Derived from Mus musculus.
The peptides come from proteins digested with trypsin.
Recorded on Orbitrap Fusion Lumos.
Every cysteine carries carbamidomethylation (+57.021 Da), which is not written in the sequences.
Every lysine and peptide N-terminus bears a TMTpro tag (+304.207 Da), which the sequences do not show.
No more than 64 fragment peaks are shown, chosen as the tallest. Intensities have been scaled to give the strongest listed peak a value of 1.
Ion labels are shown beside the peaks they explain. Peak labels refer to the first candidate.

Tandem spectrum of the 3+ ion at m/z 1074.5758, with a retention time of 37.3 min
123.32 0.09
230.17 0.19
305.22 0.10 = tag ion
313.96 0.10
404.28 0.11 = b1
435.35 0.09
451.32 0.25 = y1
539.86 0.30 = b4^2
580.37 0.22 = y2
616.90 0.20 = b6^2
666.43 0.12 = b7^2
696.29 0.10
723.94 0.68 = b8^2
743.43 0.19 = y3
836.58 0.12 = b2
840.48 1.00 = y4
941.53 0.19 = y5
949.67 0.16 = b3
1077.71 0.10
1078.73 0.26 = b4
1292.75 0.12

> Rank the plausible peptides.
VKIEPGVDPDDTYNETPYEK (prob. 0.99)

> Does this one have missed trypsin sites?
The peptide has 1, after K2.